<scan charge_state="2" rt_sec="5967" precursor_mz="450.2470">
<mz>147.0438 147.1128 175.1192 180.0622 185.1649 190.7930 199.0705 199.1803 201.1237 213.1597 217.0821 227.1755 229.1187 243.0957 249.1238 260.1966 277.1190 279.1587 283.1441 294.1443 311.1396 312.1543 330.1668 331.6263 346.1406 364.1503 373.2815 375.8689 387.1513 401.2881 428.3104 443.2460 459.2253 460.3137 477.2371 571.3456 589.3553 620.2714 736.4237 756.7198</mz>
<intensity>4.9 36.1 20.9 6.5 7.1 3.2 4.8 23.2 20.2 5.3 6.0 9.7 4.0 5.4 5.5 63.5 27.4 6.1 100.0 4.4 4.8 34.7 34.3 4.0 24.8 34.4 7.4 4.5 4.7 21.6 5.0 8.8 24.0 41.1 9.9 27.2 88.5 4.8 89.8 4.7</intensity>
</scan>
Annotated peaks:
y1 147.1128
int ES-H2O 199.0705
int LL-CO 199.1803
int SL 201.1237
int ES 217.0821
int LL 227.1755
int FE-CO 249.1238
y2 260.1966
int FE 277.1190
a2 283.1441
b2 311.1396
int ESL-H2O 312.1543
int ESL 330.1668
int FES-H2O 346.1406
int FES 364.1503
y3 373.2815
y4 460.3137
int FESL 477.2371
y5-H2O 571.3456
y5 589.3553
y6 736.4237
Ranked matches:
1. YFESLLK | almost certain, 99%
Calculated monoisotopic mass: 898.4800 Da; Error: -0.6 ppm; Measured neutral mass: 898.479 Da

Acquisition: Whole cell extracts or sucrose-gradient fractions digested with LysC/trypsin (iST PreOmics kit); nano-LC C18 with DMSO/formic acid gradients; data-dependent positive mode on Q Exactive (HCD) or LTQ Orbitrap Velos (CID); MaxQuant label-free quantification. Experimental condition: organism: Bdellovibrio bacteriovorus; material: cells; extract: whole cell extract; method: Q Exactive, HCD, 120 min gradient. Proteins were proteolysed with trypsin. Fragmentation = HCD.